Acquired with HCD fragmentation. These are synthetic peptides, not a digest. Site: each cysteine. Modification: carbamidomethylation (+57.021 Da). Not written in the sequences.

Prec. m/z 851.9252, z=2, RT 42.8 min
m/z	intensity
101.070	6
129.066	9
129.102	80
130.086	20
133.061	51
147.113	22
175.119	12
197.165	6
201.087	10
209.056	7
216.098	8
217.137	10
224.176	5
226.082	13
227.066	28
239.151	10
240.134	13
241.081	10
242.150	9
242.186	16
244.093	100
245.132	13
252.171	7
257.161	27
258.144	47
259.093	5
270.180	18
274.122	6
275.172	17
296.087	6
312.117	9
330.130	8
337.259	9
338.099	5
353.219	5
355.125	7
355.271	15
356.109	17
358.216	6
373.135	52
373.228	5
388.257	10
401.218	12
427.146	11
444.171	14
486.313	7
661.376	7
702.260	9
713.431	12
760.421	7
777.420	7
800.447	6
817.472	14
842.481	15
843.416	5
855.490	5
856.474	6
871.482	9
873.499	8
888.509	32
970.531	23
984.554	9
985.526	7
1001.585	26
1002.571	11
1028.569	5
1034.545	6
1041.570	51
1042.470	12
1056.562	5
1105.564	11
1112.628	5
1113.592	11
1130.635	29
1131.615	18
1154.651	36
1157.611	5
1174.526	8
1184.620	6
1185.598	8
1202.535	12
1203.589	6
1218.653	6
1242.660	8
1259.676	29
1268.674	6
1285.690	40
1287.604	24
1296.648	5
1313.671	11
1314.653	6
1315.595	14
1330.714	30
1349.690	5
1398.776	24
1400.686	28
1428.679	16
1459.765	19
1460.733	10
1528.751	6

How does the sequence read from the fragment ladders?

The neutral mass of the precursor (m/z 851.9252, 2+) is 1701.836 Da.

y series read C-terminus first; origin at water plus a proton (19.018):
y1 147.113: +128.095 = K
y2 275.172: +128.059 = Q
y3 388.257: +113.085 = L/I
y5 661.376: +273.119 = a gap, perhaps C(+57.02) + L/I, or S + W
y6 817.472: +156.096 = R
y7 888.509: +71.037 = A
y8 1001.585: +113.076 = L/I
y9 1130.635: +129.050 = E
y10 1259.676: +129.041 = E
y11 1330.714: +71.038 = A
y12 1459.765: +129.051 = E
MH+ - last y ion: 243.08 = a gap, perhaps D + Q, or E + N

b ladder from the N-terminus, baseline proton = 1.007:
b2 244.093: +243.086 = a gap, perhaps D + Q, or E + N, or G + W
b3 373.135: +129.042 = E
b4 444.171: +71.036 = A
b6 702.260: +258.089 = tentatively E + E
b 1315.595: +613.335 = an unread stretch
b 1428.679: +113.084 = L/I
Spacing between the final b ion and MH+ minus water: 256.15 = a gap, perhaps K + Q

What the steps support is [gap 243.086]EAEELAR[gap 273.119]LQK; they leave the rest open. Read L as L or I.

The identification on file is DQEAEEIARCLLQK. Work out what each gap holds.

DQ accounts for the 243.086 gap (calc. 243.086).
C[Carbamidomethyl]L accounts for the 273.119 gap (calc. 273.115).
Total: 1701.836 Da calculated, 1701.836 Da from the precursor.

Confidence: 0.99
Assigned peaks: 244.09 = b2, 129.10 = y1-H2O, 373.14 = b3, 258.14 = y2-NH3, 888.51 = y7, 1330.71 = y11, 1259.68 = y10, 1130.64 = y9, 227.07 = b2-NH3, 1400.69 = a12, 257.16 = y2-H2O, 1001.59 = y8, 1287.60 = a11, 147.11 = y1, 130.09 = y1-NH3, 1459.77 = y12, 356.11 = b3-NH3, 275.17 = y2, 1428.68 = b12, 1315.60 = b11, 444.17 = b4, 817.47 = y6, 226.08 = b2-H2O, 427.15 = b4-NH3, 241.08 = internal EE-H2O, 388.26 = y3, 201.09 = internal EA, 242.15 = internal LQ, 702.26 = b6, 312.12 = internal EAE-H2O, 871.48 = y7-NH3, 216.10 = a2, 330.13 = internal EAE, 1242.66 = y10-NH3, 355.13 = b3-H2O, 661.38 = y5, 800.45 = y6-NH3, 101.07 = immonium Q, 274.12 = internal CL, 1112.63 = y9-H2O, 843.42 = precursor-NH3^2, 259.09 = internal EE